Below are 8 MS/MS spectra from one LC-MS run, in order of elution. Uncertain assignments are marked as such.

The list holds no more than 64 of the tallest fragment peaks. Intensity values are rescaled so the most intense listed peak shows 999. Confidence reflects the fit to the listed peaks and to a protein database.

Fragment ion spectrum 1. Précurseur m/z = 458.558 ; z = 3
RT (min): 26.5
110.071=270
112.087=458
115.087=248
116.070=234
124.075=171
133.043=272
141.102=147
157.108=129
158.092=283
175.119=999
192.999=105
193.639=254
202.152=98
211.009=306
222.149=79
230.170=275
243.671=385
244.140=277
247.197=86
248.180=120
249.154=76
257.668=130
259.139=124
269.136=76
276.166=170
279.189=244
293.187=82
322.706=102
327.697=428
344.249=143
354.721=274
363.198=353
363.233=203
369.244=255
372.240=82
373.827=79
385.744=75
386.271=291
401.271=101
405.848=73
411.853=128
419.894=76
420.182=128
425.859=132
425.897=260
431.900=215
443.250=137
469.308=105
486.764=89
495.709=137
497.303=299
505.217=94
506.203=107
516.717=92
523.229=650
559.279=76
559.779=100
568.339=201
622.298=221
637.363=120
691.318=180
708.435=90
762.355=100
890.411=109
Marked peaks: y(1) +R (175.119) | y(2) +T (276.166) | y(3) +S (363.198) | y(4) +C[Carbamidomethyl] (523.229) | y(5) +V (622.298) | b(1) +[TMT6plex]-R (386.271) | b(1)++ (193.639) | b(2)++ +Q (257.668) | b(3)++ +A (293.187) | y(1)-H2O (157.108) | y(1)-NH3 (158.092) | y(2)-NH3 (259.139) | y(4)-H2O (505.217) | y(4)-NH3 (506.203) | y(6)-H3PO4 (691.318) | y(7)-H3PO4 (762.355) | y(8)-H3PO4 (890.411) | b(2)-NH3 (497.303) | b(2)-NH3++ (249.154) | b(3)-NH3 (568.339) | b(4)-H3PO4++ (327.697) | prec-H3PO4+++ (425.897) | Imm-R-NH3 (112.087) | Imm-C(cam) (133.043) | tag ion (230.170)
Interpretation: [TMT6plex]-RQAS[Phospho]VC[Carbamidomethyl]STR [99%]
Modifications: a TMT 6/10/11-plex tag on the N-terminus, phosphorylation on S4 and carbamidomethylation on C6; Formula: C48[13C]4H94N18[15N]O20PS; Theoretical neutral mass: 1372.6485 Da; Species: Homo sapiens

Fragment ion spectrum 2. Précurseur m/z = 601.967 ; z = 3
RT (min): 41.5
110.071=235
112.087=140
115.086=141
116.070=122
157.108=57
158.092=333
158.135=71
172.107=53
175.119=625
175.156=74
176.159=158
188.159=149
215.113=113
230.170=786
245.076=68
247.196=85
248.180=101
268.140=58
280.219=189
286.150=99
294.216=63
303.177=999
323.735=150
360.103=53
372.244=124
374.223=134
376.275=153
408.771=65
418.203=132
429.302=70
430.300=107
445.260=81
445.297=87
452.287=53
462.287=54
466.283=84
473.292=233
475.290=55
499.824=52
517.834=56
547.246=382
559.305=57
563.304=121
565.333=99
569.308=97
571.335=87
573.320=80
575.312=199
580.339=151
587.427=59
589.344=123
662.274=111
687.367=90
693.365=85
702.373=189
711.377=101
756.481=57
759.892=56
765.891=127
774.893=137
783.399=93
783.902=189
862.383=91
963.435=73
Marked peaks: y(1) +R (175.119) | y(3) +AG (303.177) | y(4) +D (418.203) | y(5) +E (547.246) | y(6) +D (662.274) | y(8) +SI (862.383) | y(9) +T (963.435) | b(1) +[TMT6plex]-K[TMT6plex] (587.427) | b(1)++ (294.216) | y(1)-H2O (157.108) | y(1)-NH3 (158.092) | y(2)-NH3 (215.113) | y(3)-NH3 (286.150) | b(3)-H3PO4++ (372.244) | b(5)-H3PO4++ (466.283) | b(6)-NH3++ (563.304) | b(7)-H3PO4++ (580.339) | b(9)-H3PO4++ (702.373) | prec-H3PO4+++ (569.308) | internal DE (245.076) | internal DED (360.103) | Imm-R-NH3 (112.087) | tag ion (230.170)
Interpretation: [TMT6plex]-K[TMT6plex]SS[Phospho]TSIDEDAGR [85%]; or [TMT6plex]-K[TMT6plex]S[Phospho]STSIDEDAGR [15%]
Localization is not certain.
Modifications: a TMT 6/10/11-plex tag on the N-terminus, a TMT 6/10/11-plex tag on K1 and phosphorylation on S3; Formula: C65[13C]8H125N18[15N]2O30P; Theoretical neutral mass: 1802.8817 Da; Species: Homo sapiens

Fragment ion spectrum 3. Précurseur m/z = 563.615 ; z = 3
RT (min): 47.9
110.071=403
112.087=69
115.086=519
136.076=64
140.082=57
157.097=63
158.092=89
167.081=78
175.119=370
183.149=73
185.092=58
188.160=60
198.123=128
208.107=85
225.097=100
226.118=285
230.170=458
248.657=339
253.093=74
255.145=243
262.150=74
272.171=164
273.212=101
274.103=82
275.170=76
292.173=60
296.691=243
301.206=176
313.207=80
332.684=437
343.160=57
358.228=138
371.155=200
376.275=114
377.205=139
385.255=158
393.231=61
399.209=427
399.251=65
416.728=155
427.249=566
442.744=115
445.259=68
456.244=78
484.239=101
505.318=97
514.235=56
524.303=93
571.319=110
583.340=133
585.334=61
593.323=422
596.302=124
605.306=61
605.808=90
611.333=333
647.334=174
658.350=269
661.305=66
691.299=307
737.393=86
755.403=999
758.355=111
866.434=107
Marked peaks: y(1) +R (175.119) | y(2) +P (272.171) | y(3) +L (385.255) | y(5) +GE (571.319) | y(6) +S (658.350) | y(7) +P (755.403) | b(1) +[TMT6plex]-A (301.206) | b(2) +G (358.228) | y(1)-NH3 (158.092) | y(2)-NH3 (255.145) | y(7)-H2O (737.393) | y(8)-NH3 (866.434) | b(3)-H3PO4 (427.249) | b(4)-H3PO4 (524.303) | b(5)-H3PO4 (611.333) | b(5)-H2O (691.299) | a(1) (273.212) | internal SGE (274.103) | internal PSGE (371.155) | internal PSGEL (484.239) | Imm-R-NH3 (112.087) | tag ion (230.170)
Interpretation: [TMT6plex]-AGS[Phospho]PSPQPSGELPR [65%]; or [TMT6plex]-AGSPS[Phospho]PQPSGELPR [25%]
Localization is not certain.
Species: Homo sapiens

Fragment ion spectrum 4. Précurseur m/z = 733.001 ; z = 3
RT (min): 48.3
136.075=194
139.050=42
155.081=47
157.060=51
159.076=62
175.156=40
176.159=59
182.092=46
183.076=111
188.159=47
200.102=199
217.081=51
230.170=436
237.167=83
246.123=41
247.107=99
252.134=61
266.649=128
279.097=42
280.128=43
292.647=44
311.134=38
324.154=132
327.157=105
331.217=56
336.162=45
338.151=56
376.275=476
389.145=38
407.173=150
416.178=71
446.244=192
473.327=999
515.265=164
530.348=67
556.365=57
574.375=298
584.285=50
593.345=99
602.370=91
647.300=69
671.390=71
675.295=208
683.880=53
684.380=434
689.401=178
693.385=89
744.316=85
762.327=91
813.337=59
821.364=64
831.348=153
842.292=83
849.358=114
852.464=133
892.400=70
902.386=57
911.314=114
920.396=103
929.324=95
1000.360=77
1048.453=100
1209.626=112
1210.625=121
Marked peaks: y(1) +K[TMT6plex] (376.275) | y(2) +P (473.327) | y(2)++ (237.167) | y(3) +T (574.375) | y(4) +D (689.401) | y(5) +Y (852.464) | b(1) +[TMT6plex]-T (331.217) | b(2) +D (446.244) | y(3)-H2O (556.365) | y(4)-H2O (671.390) | b(3)-H3PO4 (515.265) | b(4)-H3PO4 (675.295) | b(5)-H3PO4 (762.327) | b(5)-H2O (842.292) | b(6)-H3PO4 (849.358) | b(6)-H2O (929.324) | b(7)-H3PO4 (920.396) | b(7)-H2O (1000.360) | b(8)-H3PO4 (1048.453) | internal SA (159.076) | internal AQ (200.102) | internal DT (217.081) | internal YD (279.097) | Imm-Y (136.075) | tag ion (230.170)
Interpretation: [TMT6plex]-TDS[Phospho]C[Carbamidomethyl]SSAQAQYDTPK[TMT6plex] [99%]
Modifications: a TMT 6/10/11-plex tag on the N-terminus, phosphorylation on S3, carbamidomethylation on C4 and a TMT 6/10/11-plex tag on K15; Formula: C82[13C]8H144N21[15N]2O36PS; Theoretical neutral mass: 2195.9812 Da; Species: Homo sapiens

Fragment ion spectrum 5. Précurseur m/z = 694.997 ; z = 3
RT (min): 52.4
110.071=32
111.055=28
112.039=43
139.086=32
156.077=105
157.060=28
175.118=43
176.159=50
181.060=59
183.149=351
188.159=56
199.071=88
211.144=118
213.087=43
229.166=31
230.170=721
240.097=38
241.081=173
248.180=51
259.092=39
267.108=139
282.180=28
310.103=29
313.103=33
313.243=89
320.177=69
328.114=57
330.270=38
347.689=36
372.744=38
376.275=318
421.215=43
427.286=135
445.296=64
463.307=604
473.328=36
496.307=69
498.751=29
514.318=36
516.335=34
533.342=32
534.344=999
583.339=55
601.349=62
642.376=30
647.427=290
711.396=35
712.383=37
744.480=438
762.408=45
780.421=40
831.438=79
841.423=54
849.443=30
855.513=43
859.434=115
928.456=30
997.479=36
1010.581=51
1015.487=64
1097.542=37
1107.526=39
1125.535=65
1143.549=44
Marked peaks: y(1) +K[TMT6plex] (376.275) | y(2) +S (463.307) | y(3) +A (534.344) | y(4) +L (647.427) | y(5) +P (744.480) | y(5)++ (372.744) | b(2) +[Acetyl]-SE (259.092) | y(2)-H2O (445.296) | y(3)-H2O (516.335) | y(6)-NH3 (855.513) | b(2)-H2O (241.081) | b(3)-H3PO4 (328.114) | b(6)-H3PO4 (859.434) | internal PL-CO (183.149) | internal PL (211.144) | internal PLA (282.180) | tag ion (230.170)
Interpretation: [Acetyl]-SES[Phospho]SSK[TMT6plex]SS[Phospho]QPLASK[TMT6plex] [20%]; or [Acetyl]-SES[Phospho]SSK[TMT6plex]S[Phospho]SQPLASK[TMT6plex] [20%]; or [Acetyl]-SESS[Phospho]SK[TMT6plex]S[Phospho]SQPLASK[TMT6plex] [10%]; or [Acetyl]-SESS[Phospho]SK[TMT6plex]SS[Phospho]QPLASK[TMT6plex] [10%]
Localization is not certain.

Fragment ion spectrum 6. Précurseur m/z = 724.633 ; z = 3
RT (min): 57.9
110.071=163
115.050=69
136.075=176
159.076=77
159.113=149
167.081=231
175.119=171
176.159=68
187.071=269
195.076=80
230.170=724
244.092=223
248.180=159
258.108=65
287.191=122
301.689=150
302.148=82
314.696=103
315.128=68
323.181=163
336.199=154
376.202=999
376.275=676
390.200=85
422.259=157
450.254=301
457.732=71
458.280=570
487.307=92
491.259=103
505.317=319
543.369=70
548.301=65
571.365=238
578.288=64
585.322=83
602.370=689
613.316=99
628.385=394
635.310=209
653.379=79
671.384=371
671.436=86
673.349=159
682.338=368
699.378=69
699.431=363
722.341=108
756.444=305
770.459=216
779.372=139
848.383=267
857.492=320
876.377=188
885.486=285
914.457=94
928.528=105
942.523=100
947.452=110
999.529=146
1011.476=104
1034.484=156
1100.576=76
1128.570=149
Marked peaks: y(1) +R (175.119) | y(5) (491.259) | y(6) +S (578.288) | y(7) +G (635.310) | y(8) +S (722.341) | b(1) +[TMT6plex]-G (287.191) | b(2) +Y (450.254) | b(3) +Y (613.316) | y(3)-NH3 (302.148) | y(10)-H3PO4 (848.383) | y(11)-H3PO4 (947.452) | y(12)-H3PO4 (1034.484) | b(4)-H3PO4 (682.338) | a(2) (422.259) | a(3) (585.322) | Imm-Y (136.075) | tag ion (230.170)
Interpretation: [TMT6plex]-GYYS[Phospho]PYSVS[Phospho]GSGSTAGSR [95%]
Modifications: a TMT 6/10/11-plex tag on the N-terminus, phosphorylation on S4 and phosphorylation on S9; Formula: C84[13C]4H133N22[15N]O37P2; Theoretical neutral mass: 2170.8813 Da; Species: Homo sapiens

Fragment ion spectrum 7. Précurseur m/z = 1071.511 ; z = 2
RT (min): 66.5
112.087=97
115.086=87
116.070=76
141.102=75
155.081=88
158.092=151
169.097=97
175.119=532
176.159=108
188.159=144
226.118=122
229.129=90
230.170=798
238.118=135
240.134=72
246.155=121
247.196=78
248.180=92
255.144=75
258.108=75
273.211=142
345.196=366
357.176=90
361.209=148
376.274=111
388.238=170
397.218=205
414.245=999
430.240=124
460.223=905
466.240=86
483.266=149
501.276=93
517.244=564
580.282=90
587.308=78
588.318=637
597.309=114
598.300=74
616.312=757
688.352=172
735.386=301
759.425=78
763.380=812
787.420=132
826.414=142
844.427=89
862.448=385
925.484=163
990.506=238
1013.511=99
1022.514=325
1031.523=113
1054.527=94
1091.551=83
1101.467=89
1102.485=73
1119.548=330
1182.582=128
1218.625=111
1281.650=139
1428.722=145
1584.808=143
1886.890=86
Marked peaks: y(1) +R (175.119) | y(2) +A (246.155) | y(4) +PA (414.245) | b(1) +[TMT6plex]-D (345.196) | b(2) +D (460.223) | b(3) +G (517.244) | b(4) +V (616.312) | b(5) +F (763.380) | b(6) +V (862.448) | b(7) +Q (990.506) | b(8) +E (1119.548) | b(9) +V (1218.625) | y(1)-NH3 (158.092) | y(2)-NH3 (229.129) | y(4)-NH3 (397.218) | y(5)-H3PO4 (483.266) | y(6)-H3PO4 (597.309) | y(8)-H3PO4 (826.414) | y(9)-H3PO4 (925.484) | y(10)-H3PO4 (1054.527) | y(11)-H3PO4 (1182.582) | y(12)-H3PO4 (1281.650) | y(13)-H3PO4 (1428.722) | y(15)-H3PO4 (1584.808) | b(4)-H2O (598.300) | a(4) (588.318) | a(5) (735.386) | a(8) (1091.551) | prec-H3PO4++ (1022.514) | internal PA-CO (141.102) | internal PA (169.097) | internal PAA (240.134) | internal QE (258.108) | internal VQE (357.176) | Imm-R-NH3 (112.087) | tag ion (230.170)
Interpretation: [TMT6plex]-DDGVFVQEVTQNS[Phospho]PAAR [95%]
Modifications: a TMT 6/10/11-plex tag on the N-terminus and phosphorylation on S13; Formula: C85[13C]4H142N24[15N]O34P; Theoretical neutral mass: 2140.9993 Da; Species: Homo sapiens

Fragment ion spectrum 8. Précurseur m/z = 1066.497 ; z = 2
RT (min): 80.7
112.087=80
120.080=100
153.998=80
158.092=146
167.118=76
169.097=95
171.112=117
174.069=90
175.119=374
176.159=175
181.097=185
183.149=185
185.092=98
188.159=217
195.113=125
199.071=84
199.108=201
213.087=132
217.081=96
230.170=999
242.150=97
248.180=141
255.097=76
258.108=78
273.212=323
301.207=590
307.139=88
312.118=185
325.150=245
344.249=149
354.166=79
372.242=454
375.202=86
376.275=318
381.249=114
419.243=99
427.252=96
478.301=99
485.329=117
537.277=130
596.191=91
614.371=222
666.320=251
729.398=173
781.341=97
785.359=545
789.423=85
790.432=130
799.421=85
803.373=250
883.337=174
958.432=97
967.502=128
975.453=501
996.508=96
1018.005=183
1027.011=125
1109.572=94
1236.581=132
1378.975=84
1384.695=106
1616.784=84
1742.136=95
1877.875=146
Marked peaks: y(1) +R (175.119) | y(3) +IM (419.243) | y(6) +LQE (789.423) | y(11) (1236.581) | b(1) +[TMT6plex]-A (301.207) | b(2) +A (372.242) | b(3) +L (485.329) | b(4) +E (614.371) | b(5) +D (729.398) | y(1)-NH3 (158.092) | a(1) (273.212) | a(2) (344.249) | Imm-R-NH3 (112.087) | tag ion (230.170)
Interpretation: [TMT6plex]-AALEDS[Phospho]SGSSELQEIMR [95%]
Modifications: a TMT 6/10/11-plex tag on the N-terminus and phosphorylation on S6; Formula: C81[13C]4H144N22[15N]O36PS; Theoretical neutral mass: 2130.9707 Da; Species: Homo sapiens

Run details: The specimen is from Homo sapiens. Sample details: strain: KKU-213; material: biliary tract cancer cells; extract: IMAC phosphopeptide enrichment. Digestion of the proteins employed trypsin. Instrument | Q Exactive.